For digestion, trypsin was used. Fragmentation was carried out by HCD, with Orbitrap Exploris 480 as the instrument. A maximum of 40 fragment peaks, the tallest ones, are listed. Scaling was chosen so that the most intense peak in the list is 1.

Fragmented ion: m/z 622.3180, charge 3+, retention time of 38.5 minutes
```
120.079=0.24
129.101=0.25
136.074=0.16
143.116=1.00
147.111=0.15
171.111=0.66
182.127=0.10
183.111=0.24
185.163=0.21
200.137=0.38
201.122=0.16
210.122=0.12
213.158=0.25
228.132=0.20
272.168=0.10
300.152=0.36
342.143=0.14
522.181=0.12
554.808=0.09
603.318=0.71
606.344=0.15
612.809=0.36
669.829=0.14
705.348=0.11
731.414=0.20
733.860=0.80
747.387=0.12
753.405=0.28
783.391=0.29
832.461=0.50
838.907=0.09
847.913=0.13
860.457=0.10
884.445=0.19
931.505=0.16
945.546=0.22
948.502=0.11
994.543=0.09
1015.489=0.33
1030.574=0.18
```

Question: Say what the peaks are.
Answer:
- y2, 272.168
- y5, 603.318
- y6, 731.414
- y7, 832.461
- y8, 945.546
- y9^2, 554.808
- y11^2, 669.829
- y12^2, 705.348
- y13^2, 733.860
- y14^2, 783.391
- y15^2, 847.913
- b2, 171.111
- b3, 300.152
- y15-H2O^2, 838.907
- a2, 143.116
- internal-VGA, 228.132
- F immonium, 120.079
- Y immonium, 136.074

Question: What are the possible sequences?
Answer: GLEVGADDYITKPFSPR (prob. 0.99)

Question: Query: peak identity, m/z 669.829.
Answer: The signal at m/z 669.829 corresponds to y11^2, namely the last 11 residues (DDYITKPFSPR), charge 2+.

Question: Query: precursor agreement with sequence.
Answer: Compared with the calculated m/z (622.3195), the error amounts to -2.4 ppm.

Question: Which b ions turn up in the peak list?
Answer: b2 and b3.